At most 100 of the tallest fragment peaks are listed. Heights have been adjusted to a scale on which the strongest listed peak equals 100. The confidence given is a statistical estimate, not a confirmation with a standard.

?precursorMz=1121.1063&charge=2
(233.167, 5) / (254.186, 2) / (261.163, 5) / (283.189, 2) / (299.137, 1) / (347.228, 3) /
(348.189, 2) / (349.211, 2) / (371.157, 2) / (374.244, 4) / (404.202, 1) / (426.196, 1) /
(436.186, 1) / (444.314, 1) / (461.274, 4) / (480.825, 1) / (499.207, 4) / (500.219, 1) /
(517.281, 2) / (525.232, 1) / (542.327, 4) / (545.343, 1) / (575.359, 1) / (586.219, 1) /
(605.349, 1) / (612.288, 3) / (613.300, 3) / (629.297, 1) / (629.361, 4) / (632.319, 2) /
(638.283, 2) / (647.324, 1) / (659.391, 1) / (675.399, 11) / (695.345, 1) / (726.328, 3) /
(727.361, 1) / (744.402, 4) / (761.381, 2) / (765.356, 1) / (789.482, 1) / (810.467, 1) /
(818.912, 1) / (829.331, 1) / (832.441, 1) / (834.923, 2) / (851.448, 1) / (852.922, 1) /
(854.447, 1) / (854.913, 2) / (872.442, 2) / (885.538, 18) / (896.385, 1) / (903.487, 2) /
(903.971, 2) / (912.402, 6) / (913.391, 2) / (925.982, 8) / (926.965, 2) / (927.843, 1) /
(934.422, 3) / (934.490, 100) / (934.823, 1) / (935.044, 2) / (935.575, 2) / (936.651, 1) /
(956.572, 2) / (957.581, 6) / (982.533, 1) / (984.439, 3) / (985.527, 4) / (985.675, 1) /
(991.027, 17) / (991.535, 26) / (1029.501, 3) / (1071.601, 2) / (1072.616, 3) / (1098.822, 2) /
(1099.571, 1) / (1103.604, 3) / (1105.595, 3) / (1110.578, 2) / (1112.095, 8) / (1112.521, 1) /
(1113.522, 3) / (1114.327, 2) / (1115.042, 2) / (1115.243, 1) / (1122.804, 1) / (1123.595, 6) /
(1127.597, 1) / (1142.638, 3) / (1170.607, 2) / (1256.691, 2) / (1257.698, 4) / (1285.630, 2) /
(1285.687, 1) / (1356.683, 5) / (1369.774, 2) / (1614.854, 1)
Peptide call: FLLPASDQLNADAPITLNSLK
ID confidence: 0.99
Modifications: none
Error: -3.2 ppm
Neutral mass: 2240.198 Da
Annotated peaks: 347.228 = y3 | 461.274 = y4 | 675.399 = y6 | 885.538 = y8 | 956.572 = y9 | 1071.601 = y10 | 1142.638 = y11 | 1256.691 = y12 | 1369.774 = y13 | 934.490 = y18^2 | 991.027 = y19^2 | 261.163 = b2 | 374.244 = b3 | 542.327 = b5 | 629.361 = b6 | 744.402 = b7 | 872.442 = b8 | 985.527 = b9 | 1099.571 = b10 | 1170.607 = b11 | 1285.630 = b12 | 1356.683 = b13 | 925.982 = y18-17^2 | 982.533 = y19-17^2 | 854.447 = b8-18 | 233.167 = a2 | 1112.095 = precursor-18^2 | 371.157 = int. PASD | 991.535 = y19^2 isotope

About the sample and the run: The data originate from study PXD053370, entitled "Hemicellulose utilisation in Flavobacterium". Sample from Flavobacterium sp. F52. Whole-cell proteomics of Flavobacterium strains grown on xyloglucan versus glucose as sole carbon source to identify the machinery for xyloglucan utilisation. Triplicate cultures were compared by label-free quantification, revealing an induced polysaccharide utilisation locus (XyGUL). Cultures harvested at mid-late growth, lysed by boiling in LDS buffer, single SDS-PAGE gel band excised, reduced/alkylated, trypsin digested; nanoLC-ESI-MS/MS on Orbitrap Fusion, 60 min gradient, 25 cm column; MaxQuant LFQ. Proteolysis: trypsin. Spectra were acquired on Orbitrap Fusion.